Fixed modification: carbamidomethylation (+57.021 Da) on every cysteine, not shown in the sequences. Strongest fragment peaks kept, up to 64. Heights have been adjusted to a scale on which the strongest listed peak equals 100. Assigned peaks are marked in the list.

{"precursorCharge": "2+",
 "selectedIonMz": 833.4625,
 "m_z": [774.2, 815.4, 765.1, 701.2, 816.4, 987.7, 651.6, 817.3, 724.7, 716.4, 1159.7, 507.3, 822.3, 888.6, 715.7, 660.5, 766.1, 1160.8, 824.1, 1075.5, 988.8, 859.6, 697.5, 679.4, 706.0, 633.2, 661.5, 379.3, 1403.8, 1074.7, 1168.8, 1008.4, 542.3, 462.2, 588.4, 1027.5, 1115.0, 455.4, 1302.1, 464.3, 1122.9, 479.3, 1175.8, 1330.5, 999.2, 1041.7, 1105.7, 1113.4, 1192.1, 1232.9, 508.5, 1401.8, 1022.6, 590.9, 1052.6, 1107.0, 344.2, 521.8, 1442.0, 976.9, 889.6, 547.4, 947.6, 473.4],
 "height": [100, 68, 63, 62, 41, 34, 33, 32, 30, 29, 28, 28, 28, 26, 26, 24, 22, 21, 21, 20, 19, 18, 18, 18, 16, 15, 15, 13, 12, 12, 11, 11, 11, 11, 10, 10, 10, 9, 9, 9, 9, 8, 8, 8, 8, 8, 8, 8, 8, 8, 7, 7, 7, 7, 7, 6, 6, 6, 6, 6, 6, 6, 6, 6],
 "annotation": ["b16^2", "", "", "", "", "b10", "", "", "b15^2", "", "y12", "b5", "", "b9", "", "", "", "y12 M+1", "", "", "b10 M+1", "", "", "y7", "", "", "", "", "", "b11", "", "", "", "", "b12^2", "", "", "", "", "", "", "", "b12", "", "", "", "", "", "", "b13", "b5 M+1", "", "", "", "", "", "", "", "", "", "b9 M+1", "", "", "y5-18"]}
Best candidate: KPPALPNGIVSTGNTVT (almost certain)
Calculated mass: 1664.9097 Da
Precursor error: +0.4 ppm
Backbone bonds with an ion: 8 of 16
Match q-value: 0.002
Protein: Roquin-1 (RC3H1, Q5TC82)
Taxon: Homo sapiens
Observed mass: 1664.910 Da
Termini: one end was not made by the enzyme

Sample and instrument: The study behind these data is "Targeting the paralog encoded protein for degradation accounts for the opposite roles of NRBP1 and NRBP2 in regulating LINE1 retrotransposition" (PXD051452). Origin (species): Homo sapiens. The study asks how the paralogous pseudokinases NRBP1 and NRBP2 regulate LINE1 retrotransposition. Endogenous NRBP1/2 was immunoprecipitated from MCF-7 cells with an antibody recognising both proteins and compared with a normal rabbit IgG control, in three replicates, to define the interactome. Protease for the digest: trypsin. Expect fragment mass errors of up to 0.5 m/z.